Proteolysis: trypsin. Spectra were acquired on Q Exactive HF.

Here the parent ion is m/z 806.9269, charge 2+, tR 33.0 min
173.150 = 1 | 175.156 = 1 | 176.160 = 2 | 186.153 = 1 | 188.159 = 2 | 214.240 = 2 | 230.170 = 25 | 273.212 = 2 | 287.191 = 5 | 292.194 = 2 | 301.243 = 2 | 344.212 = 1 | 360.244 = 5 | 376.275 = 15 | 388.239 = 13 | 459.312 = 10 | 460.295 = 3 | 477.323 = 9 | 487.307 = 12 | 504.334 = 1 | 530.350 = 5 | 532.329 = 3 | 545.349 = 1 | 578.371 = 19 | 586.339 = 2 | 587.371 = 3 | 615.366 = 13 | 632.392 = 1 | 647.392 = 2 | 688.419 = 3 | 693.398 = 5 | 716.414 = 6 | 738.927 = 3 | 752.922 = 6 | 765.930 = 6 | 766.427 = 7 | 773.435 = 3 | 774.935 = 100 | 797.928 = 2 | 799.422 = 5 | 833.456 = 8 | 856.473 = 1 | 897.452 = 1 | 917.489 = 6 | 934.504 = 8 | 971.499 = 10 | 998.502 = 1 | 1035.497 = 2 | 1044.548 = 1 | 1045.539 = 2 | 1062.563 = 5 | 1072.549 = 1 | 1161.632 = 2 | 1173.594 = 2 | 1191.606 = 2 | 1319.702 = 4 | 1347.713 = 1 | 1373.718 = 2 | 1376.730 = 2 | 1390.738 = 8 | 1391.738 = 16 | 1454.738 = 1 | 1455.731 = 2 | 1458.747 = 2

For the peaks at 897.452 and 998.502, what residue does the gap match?
The two peaks differ by 101.050; this matches threonine (T), residue mass 101.048.

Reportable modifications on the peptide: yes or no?
Yes, a TMT 6/10/11-plex tag on the N-terminus, oxidation on M7 and a TMT 6/10/11-plex tag on K11.

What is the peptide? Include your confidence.
[TMT6plex]-GTVQTGM[Oxidation]DTTK[TMT6plex] (high)

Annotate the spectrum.
y1 at 376.275, y2 at 477.323, y3 at 578.371, y4 at 693.398, y6 at 897.452, y7 at 998.502, b1 at 287.191, b2 at 388.239, b3 at 487.307, b4 at 615.366, b5 at 716.414, b6 at 773.435, b8 at 1035.497, y2-NH3 at 460.295, y6-CH4SO at 833.456, y7-CH4SO at 934.504, y8-CH4SO at 1062.563, y9-CH4SO at 1161.632, b7-CH4SO at 856.473, b8-CH4SO at 971.499, b9-CH4SO at 1072.549, b10-CH4SO at 1173.594, a2 at 360.244, a3 at 459.312, a4 at 587.371, a5 at 688.419, parent-CH4SO++ at 774.935, parent-H2O++ at 797.928, cleaved tag at 230.170

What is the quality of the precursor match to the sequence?
The expected m/z is 806.9345, making the error -9.4 ppm.

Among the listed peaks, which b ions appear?
b1, b2, b3, b4, b5, b6 and b8.

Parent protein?
Perilipin-4 (PLIN4, A0A3Q2LFC7), residues 184 to 194.

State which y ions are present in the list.
y1, y2, y3, y4, y6 and y7.